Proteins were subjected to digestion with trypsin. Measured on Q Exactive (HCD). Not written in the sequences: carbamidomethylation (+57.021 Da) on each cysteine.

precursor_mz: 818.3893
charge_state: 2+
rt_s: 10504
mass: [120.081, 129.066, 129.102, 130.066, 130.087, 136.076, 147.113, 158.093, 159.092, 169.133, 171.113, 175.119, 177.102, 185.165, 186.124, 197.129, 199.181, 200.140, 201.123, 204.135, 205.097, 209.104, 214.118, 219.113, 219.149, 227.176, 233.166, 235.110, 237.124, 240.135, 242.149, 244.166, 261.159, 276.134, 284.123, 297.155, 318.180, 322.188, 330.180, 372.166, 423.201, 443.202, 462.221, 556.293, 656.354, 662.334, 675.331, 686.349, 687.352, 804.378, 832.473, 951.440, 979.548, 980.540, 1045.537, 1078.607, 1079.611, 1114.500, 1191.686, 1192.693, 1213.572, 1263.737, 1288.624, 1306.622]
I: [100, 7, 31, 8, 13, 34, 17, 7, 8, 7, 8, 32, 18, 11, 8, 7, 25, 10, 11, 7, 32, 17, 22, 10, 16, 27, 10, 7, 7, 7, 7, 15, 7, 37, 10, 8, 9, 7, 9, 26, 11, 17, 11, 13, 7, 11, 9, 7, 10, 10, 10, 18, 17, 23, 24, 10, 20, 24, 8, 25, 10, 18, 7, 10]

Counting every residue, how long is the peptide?
Residues: 14.

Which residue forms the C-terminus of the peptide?
K = lysine.

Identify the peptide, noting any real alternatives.
GFAFVYFENVEDAK (near certain)

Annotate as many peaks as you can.
120.08,F immonium
129.10,y1-H2O
130.09,y1-NH3
136.08,Y immonium
147.11,y1
177.10,a2
200.14,y2-H2O
201.12,y2-NH3
205.10,b2
276.13,b3
318.18,int AFV
423.20,b4
462.22,y4
675.33,y6
804.38,y7
951.44,y8
1114.50,y9
1213.57,y10